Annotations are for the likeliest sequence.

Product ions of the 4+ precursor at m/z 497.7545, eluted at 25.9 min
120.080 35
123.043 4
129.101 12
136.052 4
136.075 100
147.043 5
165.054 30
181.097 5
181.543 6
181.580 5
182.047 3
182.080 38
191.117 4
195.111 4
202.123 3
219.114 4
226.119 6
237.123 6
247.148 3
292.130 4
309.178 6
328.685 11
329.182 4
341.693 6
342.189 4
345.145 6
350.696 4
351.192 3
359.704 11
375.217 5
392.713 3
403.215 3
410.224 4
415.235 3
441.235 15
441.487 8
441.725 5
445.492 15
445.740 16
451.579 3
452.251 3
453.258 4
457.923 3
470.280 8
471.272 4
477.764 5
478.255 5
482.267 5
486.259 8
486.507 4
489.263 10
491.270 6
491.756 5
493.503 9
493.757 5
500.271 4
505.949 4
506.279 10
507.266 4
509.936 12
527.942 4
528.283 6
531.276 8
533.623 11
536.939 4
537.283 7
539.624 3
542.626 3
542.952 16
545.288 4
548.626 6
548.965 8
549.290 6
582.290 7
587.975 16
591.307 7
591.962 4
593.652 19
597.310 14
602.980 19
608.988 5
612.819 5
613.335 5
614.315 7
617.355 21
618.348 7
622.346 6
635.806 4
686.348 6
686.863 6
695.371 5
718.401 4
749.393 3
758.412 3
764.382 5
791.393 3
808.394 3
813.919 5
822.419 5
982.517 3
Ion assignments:
120.080,imm F
136.075,imm Y
182.080,y1+
191.117,a2+
219.114,b2+
292.130,int(YQ)
309.178,b5++
342.189,int(ARN)
345.145,y2+
350.696,b6-H2O++
351.192,b6-NH3++
359.704,b6++
375.217,b3+
410.224,b7++
451.579,b11+++
470.280,int(ARNK)
489.263,b4+
491.756,b8++
493.503,parent-NH3++++
493.757,parent-NH3++++ 13C
505.949,b12+++
548.626,b13+++
548.965,b13+++ 13C
602.980,b14+++
612.819,b10++
614.315,y14+++
617.355,b5+
635.806,y9++
718.401,b6+
749.393,b12-H2O++
758.412,b12++
813.919,b13-NH3++
982.517,b8+
Top candidate: FARNKTTYNKKYQYY
Probability: 99%
Modified residues: none
Chemical formula: C93H134N24O25
Mass error: -3.2 ppm
Explained intensity: 44%
Precursor neutral mass: 1986.989 Da

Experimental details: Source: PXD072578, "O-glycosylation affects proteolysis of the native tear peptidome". The specimen is from Homo sapiens. Sample conditions: material: tear fluid; extract: endogenous peptides (10 kDa filtrate). Data were acquired on peptides that had not been treated with a protease. Note that the data were acquired on Orbitrap Eclipse with HCD fragmentation.